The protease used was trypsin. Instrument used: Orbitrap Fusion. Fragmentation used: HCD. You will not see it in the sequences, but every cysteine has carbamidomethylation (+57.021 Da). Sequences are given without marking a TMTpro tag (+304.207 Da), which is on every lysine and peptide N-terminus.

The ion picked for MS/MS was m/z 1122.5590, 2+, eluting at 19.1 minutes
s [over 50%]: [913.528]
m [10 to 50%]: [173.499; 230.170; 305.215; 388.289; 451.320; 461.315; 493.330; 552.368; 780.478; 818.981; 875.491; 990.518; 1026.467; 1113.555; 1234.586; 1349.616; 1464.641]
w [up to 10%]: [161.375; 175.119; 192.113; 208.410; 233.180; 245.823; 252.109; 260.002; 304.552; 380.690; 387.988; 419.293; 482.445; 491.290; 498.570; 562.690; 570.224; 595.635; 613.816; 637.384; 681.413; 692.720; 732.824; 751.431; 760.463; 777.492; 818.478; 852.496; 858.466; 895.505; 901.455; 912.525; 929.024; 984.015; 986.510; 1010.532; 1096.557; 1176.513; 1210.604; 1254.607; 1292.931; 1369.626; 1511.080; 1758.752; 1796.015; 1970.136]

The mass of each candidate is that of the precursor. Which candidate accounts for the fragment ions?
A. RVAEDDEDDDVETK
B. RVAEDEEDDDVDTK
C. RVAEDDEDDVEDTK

Answer A: RVAEDDEDDDVETK.

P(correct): 0.99
Annotation:
cleaved tag: 305.215
y1: 451.320
b1: 461.315
y2: 552.368
y3: 681.413
b10^2+: 732.824
b4: 760.463
y4: 780.478
b5-NH3: 858.466
b5: 875.491
y5: 895.505
b6: 990.518
y6: 1010.532
parent-H2O^2+: 1113.555
b8: 1234.586
y8: 1254.607
b9: 1349.616
y9: 1369.626
b10: 1464.641